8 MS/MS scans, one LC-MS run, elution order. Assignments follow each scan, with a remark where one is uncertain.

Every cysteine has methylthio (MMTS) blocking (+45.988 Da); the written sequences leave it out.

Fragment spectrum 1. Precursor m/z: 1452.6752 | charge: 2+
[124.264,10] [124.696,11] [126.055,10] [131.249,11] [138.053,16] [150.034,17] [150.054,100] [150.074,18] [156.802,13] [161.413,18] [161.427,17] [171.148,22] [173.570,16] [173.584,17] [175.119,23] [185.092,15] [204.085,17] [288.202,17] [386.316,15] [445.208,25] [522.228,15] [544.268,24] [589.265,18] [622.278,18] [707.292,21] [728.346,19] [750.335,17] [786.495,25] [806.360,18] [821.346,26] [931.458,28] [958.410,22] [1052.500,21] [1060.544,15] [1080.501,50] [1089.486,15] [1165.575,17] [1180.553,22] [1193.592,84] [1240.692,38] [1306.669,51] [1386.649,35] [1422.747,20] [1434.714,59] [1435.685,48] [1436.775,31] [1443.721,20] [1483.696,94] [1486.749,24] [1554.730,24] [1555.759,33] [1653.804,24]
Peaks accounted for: y_7 at 821.346, y_8 at 958.410, y_12 at 1386.649, y_13 at 1483.696, y_14 at 1554.730, y_15 at 1653.804, y_21++ at 1180.553, b_5 at 544.268, b_7 at 728.346, a_2 at 171.148, int PSPY at 445.208, int PYCIV at 622.278, int PSPYCI at 707.292
Rank 1: VVETDPSPYCIVAPDTVIHCEGEPIK selected as M+1
Assignment confidence: 90%
Formula: C126H199N29O41S4
Organism: Mus musculus
Stretches of unproven order: V1-D5, P6-S7, P8-I11, D15-I18, C20-K26

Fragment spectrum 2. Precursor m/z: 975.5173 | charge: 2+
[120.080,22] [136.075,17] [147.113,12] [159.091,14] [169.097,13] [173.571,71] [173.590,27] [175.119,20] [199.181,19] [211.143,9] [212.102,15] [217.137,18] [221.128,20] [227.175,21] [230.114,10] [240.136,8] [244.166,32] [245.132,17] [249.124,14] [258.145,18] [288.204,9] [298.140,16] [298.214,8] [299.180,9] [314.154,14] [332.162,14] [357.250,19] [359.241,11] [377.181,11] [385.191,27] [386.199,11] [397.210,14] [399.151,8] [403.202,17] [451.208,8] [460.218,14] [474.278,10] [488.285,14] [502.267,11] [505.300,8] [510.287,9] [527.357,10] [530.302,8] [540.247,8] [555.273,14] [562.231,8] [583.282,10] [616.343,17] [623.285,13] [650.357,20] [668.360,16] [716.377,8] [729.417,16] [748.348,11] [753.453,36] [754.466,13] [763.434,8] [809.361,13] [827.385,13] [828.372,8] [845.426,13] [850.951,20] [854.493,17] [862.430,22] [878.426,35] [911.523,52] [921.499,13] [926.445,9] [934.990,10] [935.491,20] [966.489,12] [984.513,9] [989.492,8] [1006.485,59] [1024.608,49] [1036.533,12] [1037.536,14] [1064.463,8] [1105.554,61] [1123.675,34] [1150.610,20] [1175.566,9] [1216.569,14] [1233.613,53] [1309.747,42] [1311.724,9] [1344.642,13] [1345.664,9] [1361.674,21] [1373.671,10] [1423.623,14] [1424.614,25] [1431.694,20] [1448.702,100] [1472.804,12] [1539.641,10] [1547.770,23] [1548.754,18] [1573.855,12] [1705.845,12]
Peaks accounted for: y_1 at 147.113, y_2 at 244.166, y_3 at 357.250, y_5 at 527.357, y_7 at 753.453, y_8 at 854.493, y_9 at 911.523, y_10 at 1024.608, y_11 at 1123.675, y_12 at 1309.747, y_13 at 1472.804, y_14 at 1573.855, b_2 at 249.124, b_3 at 377.181, b_6 at 827.385, b_7 at 926.445, b_4-H2O at 460.218, b_5-H2O at 623.285, b_6-H2O at 809.361, a_2 at 221.128, int PQ(+0.98)A at 298.140, int PQ(+0.98)AV at 397.210, int FQTY at 540.247, imm(F) at 120.080, imm(Y) at 136.075, imm(W) at 159.091
Rank 1: TFQTYWVLGTPQ(+0.98)AVLPK
Assignment confidence: 98%
Formula: C94H140N20O25
Precursor mass error: -5.0 ppm
Organism: Mus musculus
Stretches of unproven order: T1-F2, P11-Q12, A13-V14

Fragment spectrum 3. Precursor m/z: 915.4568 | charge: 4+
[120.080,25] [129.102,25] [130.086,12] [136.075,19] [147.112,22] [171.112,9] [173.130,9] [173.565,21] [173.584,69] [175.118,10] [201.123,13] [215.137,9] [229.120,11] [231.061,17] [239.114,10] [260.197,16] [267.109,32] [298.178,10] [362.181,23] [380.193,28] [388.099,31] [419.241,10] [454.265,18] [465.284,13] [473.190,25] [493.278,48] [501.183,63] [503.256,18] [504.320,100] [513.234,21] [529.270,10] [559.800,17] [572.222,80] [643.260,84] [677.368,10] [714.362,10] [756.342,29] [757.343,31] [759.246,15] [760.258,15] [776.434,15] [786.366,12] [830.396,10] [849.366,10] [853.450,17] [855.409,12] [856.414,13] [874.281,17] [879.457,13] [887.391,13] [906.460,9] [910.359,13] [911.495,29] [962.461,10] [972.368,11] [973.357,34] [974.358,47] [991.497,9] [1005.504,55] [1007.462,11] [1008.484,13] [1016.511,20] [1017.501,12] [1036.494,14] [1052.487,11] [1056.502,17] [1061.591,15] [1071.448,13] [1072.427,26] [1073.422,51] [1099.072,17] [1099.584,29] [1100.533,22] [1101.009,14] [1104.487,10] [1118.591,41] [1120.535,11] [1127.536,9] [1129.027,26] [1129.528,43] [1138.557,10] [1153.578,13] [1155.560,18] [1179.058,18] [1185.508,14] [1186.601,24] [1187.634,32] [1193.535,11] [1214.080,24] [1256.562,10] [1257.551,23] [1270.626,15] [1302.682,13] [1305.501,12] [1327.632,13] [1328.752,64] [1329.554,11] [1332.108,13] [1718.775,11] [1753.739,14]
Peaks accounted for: y_1 at 147.112, y_2 at 260.197, y_4 at 504.320, y_7 at 853.450, y_8 at 1016.511, y_9 at 1153.578, y_19++ at 1129.027, y_21++ at 1214.080, y_22++ at 1270.626, b_2 at 267.109, b_3 at 380.193, b_4 at 493.278, b_6 at 677.368, b_7 at 776.434, b_9 at 1005.504, b_9++ at 503.256, b_10 at 1118.591, b_10++ at 559.800, y_1-H2O at 129.102, y_1-NH3 at 130.086, b_3-H2O at 362.181, b_22-H2O++ at 1186.601, a_2 at 239.114, a_4 at 465.284, int LPS at 298.178, int PSVND at 513.234, imm(F) at 120.080, imm(Y) at 136.075, y_19++ M+1 at 1129.528
Rank 1: HELLPSVNDIIAVGPTHFYATNDHYFSDPFLK selected as M+1
Assignment confidence: 70%
Other possibilities: HELLPSVNDIIAVGPTHFYATN(+0.98)DHYFSDPFLK (prob. 20%); anything else (prob. 10%)
Deamidation and a 13C precursor both add about 1 Da.
Organism: Mus musculus

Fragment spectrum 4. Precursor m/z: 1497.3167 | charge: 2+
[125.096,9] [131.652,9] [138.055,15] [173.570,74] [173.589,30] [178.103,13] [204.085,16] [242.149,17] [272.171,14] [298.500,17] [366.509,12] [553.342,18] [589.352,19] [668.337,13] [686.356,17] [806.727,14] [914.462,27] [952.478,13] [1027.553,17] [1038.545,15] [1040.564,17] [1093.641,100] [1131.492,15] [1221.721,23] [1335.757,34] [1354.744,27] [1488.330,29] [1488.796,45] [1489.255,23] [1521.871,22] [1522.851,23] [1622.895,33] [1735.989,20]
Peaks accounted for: y_2 at 272.171, y_5 at 553.342, y_11 at 1093.641, y_12 at 1221.721, y_13 at 1335.757, y_14 at 1521.871, y_15 at 1622.895, y_16 at 1735.989, b_6 at 686.356, b_8 at 914.462, b_9 at 1027.553, b_6-H2O at 668.337
Rank 1: LGDLWTLDIETLTWNKPSLSGVAPLPR selected as M+1
Assignment confidence: 90%
Formula: C138H218N34O40
Organism: Mus musculus
Stretches of unproven order: L1-T6, L7-D8, E10-T11, P17-V22, A23-L25, P26-R27

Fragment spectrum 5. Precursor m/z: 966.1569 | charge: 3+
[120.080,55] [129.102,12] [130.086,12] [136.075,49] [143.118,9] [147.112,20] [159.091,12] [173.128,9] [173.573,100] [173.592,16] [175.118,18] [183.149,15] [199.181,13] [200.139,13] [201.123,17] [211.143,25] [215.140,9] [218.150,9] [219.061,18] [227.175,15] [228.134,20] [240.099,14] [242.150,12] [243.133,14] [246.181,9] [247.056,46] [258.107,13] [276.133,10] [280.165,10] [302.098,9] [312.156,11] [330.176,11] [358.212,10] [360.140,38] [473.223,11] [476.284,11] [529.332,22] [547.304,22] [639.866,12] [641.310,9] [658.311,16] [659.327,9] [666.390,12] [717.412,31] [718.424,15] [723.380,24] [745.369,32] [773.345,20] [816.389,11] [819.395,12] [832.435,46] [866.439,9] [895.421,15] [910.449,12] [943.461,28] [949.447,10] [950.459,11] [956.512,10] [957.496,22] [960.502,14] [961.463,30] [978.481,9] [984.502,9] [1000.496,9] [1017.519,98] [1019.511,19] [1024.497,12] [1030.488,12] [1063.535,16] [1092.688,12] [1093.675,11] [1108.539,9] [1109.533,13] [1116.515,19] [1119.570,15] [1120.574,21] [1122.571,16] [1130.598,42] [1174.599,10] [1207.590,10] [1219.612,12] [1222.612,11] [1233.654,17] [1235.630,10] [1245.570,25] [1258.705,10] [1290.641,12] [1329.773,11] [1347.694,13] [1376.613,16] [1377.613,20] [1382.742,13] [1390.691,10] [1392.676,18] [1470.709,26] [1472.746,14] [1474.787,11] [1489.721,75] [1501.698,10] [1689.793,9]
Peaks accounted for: y_1 at 147.112, y_2 at 246.181, y_3++ at 173.128, y_5 at 547.304, y_7 at 717.412, y_8 at 832.435, y_9 at 960.502, y_10 at 1017.519, y_11 at 1130.598, y_13 at 1392.676, y_14 at 1489.721, y_14++ at 745.369, b_9 at 961.463, b_10 at 1108.539, y_1-H2O at 129.102, y_1-NH3 at 130.086, y_10-NH3 at 1000.496, b_9-H2O at 943.461, b_12-H2O at 1290.641, b_13-NH3 at 1390.691, a_2 at 143.118, int PCI at 360.140, int PCIL at 473.223, imm(F) at 120.080, imm(Y) at 136.075
Rank 1: GLYGINEDVFLSVPCILGQN(+0.98)GISDVVK
Assignment confidence: 99%
Formula: C129H206N30O41S2
Precursor mass error: +3.1 ppm
Organism: Mus musculus
Stretches of unproven order: G1-V9, L11-V13, C15-I16, G21-I22, S23-D24

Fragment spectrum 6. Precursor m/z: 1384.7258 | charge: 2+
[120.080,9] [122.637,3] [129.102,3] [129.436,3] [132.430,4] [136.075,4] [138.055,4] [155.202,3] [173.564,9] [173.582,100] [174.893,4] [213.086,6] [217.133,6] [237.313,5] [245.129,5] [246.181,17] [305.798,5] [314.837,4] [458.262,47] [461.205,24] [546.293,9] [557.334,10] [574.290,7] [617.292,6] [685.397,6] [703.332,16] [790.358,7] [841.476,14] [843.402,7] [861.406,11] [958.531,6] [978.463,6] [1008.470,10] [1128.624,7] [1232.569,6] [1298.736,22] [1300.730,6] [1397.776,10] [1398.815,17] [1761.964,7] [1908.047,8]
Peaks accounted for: y_2 at 246.181, y_4 at 458.262, y_5 at 557.334, y_6 at 685.397, y_8 at 841.476, y_11 at 1128.624, y_13 at 1298.736, y_14 at 1397.776, y_18 at 1908.047, b_2 at 245.129, b_4 at 461.205, b_5 at 574.290, b_6 at 703.332, b_7 at 790.358, b_8 at 861.406, b_9 at 1008.470, y_1-H2O at 129.102, b_8-H2O at 843.402, a_2 at 217.133, a_5 at 546.293, int PD at 213.086, imm(F) at 120.080, imm(Y) at 136.075
Rank 1: PFTDLESAFYSIVGLSSLGVQVPDVK
Assignment confidence: 99%
Formula: C128H198N28O40
Precursor mass error: +1.8 ppm
Organism: Mus musculus
Stretches of unproven order: P1-F2, T3-D4, Y10-I12, G14-L15, S16-L18, G19-V20, P23-D24, V25-K26

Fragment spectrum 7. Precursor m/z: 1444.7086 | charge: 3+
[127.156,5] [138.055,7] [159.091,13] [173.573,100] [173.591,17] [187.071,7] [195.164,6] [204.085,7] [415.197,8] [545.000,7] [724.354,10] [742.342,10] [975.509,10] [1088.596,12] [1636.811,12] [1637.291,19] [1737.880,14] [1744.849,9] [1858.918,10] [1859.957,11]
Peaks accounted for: y_9 at 975.509, y_10 at 1088.596, y_15 at 1744.849, y_28++ at 1636.811, b_2 at 187.071, b_9-H2O at 742.342, imm(W) at 159.091
Rank 1: GEGTGTLGSVSLPLSELLQEDQLCLDHWFALSGQGQVLMR selected as M+1
Assignment confidence: 20%
Other possibilities: GEGTGTLGSVSLPLSELLQ(+0.98)EDQLCLDHWFALSGQGQVLMR (prob. 20%); GEGTGTLGSVSLPLSELLQEDQ(+0.98)LCLDHWFALSGQGQVLMR (prob. 20%); anything else (prob. 40%)
Deamidation and a 13C precursor both add about 1 Da.

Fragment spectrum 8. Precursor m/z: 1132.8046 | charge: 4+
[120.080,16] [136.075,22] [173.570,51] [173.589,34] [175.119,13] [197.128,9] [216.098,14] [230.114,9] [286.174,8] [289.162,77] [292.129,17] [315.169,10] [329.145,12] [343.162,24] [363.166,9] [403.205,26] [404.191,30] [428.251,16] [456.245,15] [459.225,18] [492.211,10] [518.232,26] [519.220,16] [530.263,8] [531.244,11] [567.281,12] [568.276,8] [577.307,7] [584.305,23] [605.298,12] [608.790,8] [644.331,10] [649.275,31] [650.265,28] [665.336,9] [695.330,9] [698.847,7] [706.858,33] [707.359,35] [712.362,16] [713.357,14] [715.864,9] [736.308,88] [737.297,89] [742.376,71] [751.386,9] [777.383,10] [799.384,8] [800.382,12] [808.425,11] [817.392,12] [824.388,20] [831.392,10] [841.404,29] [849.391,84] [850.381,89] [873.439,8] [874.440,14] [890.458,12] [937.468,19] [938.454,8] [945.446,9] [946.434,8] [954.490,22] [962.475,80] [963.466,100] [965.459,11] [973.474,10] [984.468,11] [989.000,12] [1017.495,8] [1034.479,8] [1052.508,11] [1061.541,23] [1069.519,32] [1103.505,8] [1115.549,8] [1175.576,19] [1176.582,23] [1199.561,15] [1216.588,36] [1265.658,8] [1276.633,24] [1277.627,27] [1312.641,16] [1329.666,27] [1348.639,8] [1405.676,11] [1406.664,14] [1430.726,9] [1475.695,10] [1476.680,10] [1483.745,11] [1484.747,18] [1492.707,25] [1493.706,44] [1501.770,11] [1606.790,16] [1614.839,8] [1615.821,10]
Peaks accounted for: y_1 at 175.119, y_2 at 289.162, y_3 at 403.205, y_4 at 518.232, y_5 at 649.275, y_6 at 736.308, y_7 at 849.391, y_8 at 962.475, y_9 at 1061.541, y_10 at 1176.582, y_11 at 1277.627, y_12 at 1406.664, y_13 at 1493.706, y_14 at 1606.790, b_3 at 343.162, b_4 at 456.245, b_5 at 584.305, b_6 at 712.362, b_7 at 841.404, b_8 at 954.490, b_9 at 1069.519, b_10 at 1216.588, b_11 at 1329.666, b_12 at 1430.726, b_13 at 1501.770, b_14 at 1614.839, y_8-NH3 at 945.446, y_13-H2O at 1475.695, y_13-NH3 at 1476.680, y_17-H2O++ at 973.474, y_19-NH3++ at 1103.505, b_5-NH3 at 567.281, b_6-NH3 at 695.330, b_7-NH3 at 824.388, b_8-NH3 at 937.468, b_10-NH3 at 1199.561, b_11-NH3 at 1312.641, b_13-H2O at 1483.745, b_13-NH3 at 1484.747, a_3 at 315.169, a_4 at 428.251, int SQ at 216.098, int QT at 230.114, int YQ at 292.129, int QAE at 329.145, int YQA at 363.166, int YQAE at 492.211, imm(F) at 120.080, imm(Y) at 136.075
Rank 1: LDNLQQEIDFLTALYQAELSQMQTQISETN(+0.98)VILSMDNNR
Assignment confidence: 40%
Other possibilities: LDNLQQEIDFLTALYQAELSQMQTQISETNVILSMDNNR selected as M+1 (prob. 35%); anything else (prob. 25%)
Deamidation and a 13C precursor both add about 1 Da.

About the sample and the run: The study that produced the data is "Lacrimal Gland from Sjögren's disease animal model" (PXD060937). The analysed material came from Mus musculus. Conditions of this sample: material: lacrimal gland; strain: NOR/LtJ (NOD-derived); health: Sjögren's disease model (dry eye); time: 38 weeks of age; extract: urea lysate, S-Trap tryptic digest. Digestion of the proteins employed trypsin. MS/MS on Orbitrap Fusion ETD, fragmentation by HCD.